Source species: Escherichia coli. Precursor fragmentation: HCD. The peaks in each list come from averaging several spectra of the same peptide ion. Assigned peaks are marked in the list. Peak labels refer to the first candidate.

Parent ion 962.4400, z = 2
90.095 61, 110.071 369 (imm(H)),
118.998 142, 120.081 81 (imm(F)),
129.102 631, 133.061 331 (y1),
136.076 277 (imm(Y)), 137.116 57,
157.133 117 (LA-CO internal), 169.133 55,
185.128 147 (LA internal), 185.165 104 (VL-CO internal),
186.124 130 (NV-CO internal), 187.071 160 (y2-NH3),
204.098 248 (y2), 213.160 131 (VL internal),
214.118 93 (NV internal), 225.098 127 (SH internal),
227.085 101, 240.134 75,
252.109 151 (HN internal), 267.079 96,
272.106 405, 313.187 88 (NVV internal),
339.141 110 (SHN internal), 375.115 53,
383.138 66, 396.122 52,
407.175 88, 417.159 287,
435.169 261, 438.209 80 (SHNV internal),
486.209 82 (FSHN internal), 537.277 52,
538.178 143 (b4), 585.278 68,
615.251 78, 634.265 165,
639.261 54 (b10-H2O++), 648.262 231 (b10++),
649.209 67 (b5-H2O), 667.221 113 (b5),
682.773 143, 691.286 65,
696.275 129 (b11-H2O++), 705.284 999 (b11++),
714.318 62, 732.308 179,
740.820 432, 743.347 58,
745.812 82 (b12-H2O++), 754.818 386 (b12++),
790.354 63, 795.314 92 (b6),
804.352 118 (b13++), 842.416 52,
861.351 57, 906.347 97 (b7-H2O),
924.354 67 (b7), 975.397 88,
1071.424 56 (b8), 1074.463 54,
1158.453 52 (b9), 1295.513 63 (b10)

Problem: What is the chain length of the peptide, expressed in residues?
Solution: 16 amino acid residues.

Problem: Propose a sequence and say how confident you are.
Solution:
#1 C[Ammonia-loss]KYC[Carbamidomethyl]EKEFSHNVVLAN, confident

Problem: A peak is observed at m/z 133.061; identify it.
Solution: The peak at m/z 133.061 comes from y1, that is, the last residue (N), charge 1+.